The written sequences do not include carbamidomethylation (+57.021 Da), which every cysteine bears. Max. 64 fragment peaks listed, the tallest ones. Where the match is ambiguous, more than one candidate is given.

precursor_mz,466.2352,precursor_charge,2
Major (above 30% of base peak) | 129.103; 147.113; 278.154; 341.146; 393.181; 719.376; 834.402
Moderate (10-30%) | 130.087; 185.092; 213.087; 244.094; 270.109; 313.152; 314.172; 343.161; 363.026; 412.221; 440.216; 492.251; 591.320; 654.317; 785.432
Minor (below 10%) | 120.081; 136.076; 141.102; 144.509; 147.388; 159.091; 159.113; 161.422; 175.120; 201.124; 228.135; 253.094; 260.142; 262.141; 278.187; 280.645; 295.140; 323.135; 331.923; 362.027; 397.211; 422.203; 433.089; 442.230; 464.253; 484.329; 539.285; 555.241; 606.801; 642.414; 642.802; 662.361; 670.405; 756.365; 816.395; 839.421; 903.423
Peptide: PDGAVVDMK
Confidence: very likely
Elemental formula: C39H66N10O14S | Theoretical neutral mass: 930.4481 Da | Error: +8.3 ppm | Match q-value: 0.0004 | Specificity: one end was not made by the enzyme | Order taken from the database: none
Annotated peaks: y1 (147.113) | y2 (278.154) | y3 (393.181) | y4 (492.251) | y5 (591.320) | y6 (662.361) | y7 (719.376) | y8 (834.402) | b2 (213.087) | b3 (270.109) | b4 (341.146) | b5 (440.216) | b6 (539.285) | b7 (654.317) | y1-H2O (129.103) | y1-NH3 (130.087) | y2-H2O (260.142) | y8-H2O (816.395) | b4-H2O (323.135) | b5-H2O (422.203) | a2 (185.092) | a4 (313.152) | a5 (412.221) | internal GAV (228.135) | internal DGA (244.094) | internal VVD (314.172) | internal DGAV (343.161)

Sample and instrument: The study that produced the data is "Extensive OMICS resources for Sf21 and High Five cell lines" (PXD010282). The study's record names Spodoptera frugiperda and Trichoplusia ni. Sample conditions: strain: High Five; material: cells; extract: tryptic peptides, high pH reversed-phase prefractionated; method: MaxQuant Andromeda peak list, HCD FTMS. enzyme=trypsin. The peak lists were processed by MaxQuant, which moves fragments of known charge to their 1+ m/z.